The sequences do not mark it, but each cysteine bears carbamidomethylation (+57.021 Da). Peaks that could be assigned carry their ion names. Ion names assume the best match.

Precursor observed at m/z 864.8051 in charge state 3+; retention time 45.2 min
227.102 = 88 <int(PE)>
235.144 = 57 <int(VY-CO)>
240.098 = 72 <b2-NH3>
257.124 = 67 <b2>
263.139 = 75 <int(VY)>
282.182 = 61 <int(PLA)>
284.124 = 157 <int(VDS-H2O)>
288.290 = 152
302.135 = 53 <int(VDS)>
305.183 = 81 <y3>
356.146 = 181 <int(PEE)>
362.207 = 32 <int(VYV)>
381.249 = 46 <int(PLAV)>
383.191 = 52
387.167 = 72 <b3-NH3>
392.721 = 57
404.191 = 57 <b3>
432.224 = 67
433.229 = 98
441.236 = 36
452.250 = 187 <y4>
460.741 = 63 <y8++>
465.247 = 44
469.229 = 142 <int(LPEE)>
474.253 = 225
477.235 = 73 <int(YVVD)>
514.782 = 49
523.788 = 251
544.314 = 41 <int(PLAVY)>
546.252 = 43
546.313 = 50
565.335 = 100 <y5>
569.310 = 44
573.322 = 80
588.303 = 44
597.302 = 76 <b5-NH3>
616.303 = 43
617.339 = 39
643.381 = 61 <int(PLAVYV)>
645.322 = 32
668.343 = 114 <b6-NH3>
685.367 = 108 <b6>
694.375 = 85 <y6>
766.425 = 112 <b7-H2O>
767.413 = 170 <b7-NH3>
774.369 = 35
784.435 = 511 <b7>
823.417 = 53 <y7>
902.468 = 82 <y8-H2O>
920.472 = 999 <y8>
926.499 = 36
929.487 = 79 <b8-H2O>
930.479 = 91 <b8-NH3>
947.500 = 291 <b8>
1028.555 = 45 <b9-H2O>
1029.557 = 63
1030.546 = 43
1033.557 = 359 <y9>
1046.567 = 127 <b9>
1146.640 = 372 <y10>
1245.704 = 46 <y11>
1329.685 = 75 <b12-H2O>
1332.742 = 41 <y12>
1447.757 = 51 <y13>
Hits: {"QQFPLAVYVVDSVLLPEELFGTK": "almost certain"}
Error: +1.8 ppm
Cleavages seen: 17 of 22

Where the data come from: Conditions of this sample: organism: Arabidopsis thaliana; strain: Columbia; material: native 2D gel piece of submerged culture medium; genotype: wild type; medium: B5 liquid medium with 1% sucrose; extract: in-gel Lys-C/trypsin digest. The digesting enzyme was trypsin. Note that the data were acquired on Q Exactive with HCD fragmentation.